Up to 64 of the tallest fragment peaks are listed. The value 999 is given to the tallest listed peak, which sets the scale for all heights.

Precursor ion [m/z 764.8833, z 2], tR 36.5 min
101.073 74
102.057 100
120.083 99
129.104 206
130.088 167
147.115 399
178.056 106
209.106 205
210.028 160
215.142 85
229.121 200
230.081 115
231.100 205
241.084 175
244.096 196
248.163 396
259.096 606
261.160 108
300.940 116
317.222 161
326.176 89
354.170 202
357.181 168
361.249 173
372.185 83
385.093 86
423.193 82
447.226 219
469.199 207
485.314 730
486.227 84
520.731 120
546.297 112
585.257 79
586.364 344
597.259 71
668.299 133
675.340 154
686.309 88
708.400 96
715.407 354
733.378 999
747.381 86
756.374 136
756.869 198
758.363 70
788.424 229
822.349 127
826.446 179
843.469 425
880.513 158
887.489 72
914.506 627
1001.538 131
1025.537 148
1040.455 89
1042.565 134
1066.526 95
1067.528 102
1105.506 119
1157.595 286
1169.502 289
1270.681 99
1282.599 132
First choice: EELDQAQETPAGIK (good)
Modified residues: none
Elemental formula: C64H105N17O26
Theoretical neutral mass: 1527.7417 Da
Precursor mass error: +6.8 ppm
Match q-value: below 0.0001
Protein: RNA polymerase sigma factor SigA (rpoD, A0AB35G0F0)
Taxon: Leuconostoc gelidum
Order not shown by the fragments: P10-A11, G12-I13
Peaks accounted for:
101.073 74 immonium Q
102.057 100 a1
120.083 99 unassigned
129.104 206 y1-H2O
130.088 167 y1-NH3
147.115 399 y1
178.056 106 unassigned
209.106 205 unassigned
210.028 160 unassigned
215.142 85 unassigned
229.121 200 internal LD
230.081 115 unassigned
231.100 205 a2
241.084 175 b2-H2O
244.096 196 internal DQ
248.163 396 unassigned
259.096 606 b2
261.160 108 unassigned
300.940 116 unassigned
317.222 161 y3
326.176 89 unassigned
354.170 202 b3-H2O
357.181 168 internal LDQ
361.249 173 unassigned
372.185 83 b3
385.093 86 unassigned
423.193 82 unassigned
447.226 219 unassigned
469.199 207 b4-H2O
485.314 730 y5
486.227 84 internal ELDQ
520.731 120 unassigned
546.297 112 unassigned
585.257 79 unassigned
586.364 344 y6
597.259 71 b5-H2O
668.299 133 b6-H2O
675.340 154 unassigned
686.309 88 b6
708.400 96 unassigned
715.407 354 y7
733.378 999 unassigned
747.381 86 unassigned
756.374 136 prec-NH3++
756.869 198 prec-NH3++ isotope
758.363 70 unassigned
788.424 229 unassigned
822.349 127 unassigned
826.446 179 y8-NH3
843.469 425 y8
880.513 158 unassigned
887.489 72 unassigned
914.506 627 y9
1001.538 131 unassigned
1025.537 148 y10-NH3
1040.455 89 unassigned
1042.565 134 y10
1066.526 95 unassigned
1067.528 102 unassigned
1105.506 119 unassigned
1157.595 286 y11
1169.502 289 unassigned
1270.681 99 y12
1282.599 132 unassigned
Probably mixed in: NDDGQNVIEVGENK, charge 2, m/z 765.86; its peaks: 230.081 (b2), 261.160 (y2), 447.226 (y4), 546.297 (y5), 675.340 (y6), 788.424 (y7), 887.489 (y8), 1001.538 (y9)

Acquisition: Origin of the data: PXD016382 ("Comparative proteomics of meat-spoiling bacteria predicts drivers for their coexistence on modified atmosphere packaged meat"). The sample: material: bacterial cells; medium: meat simulation medium; time: exponential growth phase. Proteolysis: trypsin. Instrument and fragmentation method: Q Exactive HF-X, HCD.